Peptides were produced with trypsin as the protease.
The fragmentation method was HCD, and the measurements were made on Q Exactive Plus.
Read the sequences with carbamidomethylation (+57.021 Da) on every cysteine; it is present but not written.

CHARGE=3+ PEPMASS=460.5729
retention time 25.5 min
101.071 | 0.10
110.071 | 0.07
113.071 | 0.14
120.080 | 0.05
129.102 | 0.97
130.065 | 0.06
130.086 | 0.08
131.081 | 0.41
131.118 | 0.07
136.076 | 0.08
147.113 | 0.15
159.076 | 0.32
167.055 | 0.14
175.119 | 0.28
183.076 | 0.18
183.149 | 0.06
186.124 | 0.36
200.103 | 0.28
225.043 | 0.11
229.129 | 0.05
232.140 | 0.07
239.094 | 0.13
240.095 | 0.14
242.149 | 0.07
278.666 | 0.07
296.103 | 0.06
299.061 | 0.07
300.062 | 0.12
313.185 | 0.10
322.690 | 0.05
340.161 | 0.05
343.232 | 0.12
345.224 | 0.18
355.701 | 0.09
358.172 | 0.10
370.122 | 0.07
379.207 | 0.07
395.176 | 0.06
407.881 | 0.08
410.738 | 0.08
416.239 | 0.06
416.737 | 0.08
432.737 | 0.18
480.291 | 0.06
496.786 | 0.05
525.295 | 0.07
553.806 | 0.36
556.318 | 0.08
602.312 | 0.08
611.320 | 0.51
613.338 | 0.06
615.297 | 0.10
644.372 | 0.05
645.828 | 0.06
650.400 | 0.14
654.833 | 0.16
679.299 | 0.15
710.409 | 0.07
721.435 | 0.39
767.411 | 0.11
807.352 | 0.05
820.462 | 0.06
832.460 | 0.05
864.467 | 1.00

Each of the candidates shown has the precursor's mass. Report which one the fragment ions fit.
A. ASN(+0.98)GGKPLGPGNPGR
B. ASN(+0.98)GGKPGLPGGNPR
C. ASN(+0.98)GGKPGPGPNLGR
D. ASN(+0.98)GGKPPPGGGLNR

C. Matched b and y ions stand at 11 for A, 11 for B, 16 for C and 10 for D.

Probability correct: 99%
Ion assignments: 131.081: a2, 159.076: b2, 175.119: y1, 186.124: int GK, 232.140: y2, 278.666: y5(2+), 345.224: y3, 355.701: y7(2+), 358.172: int N(+0.98)GGK, 407.881: y13(3+), 432.737: y9(2+), 496.786: y10(2+), 525.295: y11(2+), 553.806: y12(2+), 556.318: y5, 611.320: y13(2+), 613.338: y6, 645.828: y14-H2O(2+), 654.833: y14(2+), 767.411: y8, 864.467: y9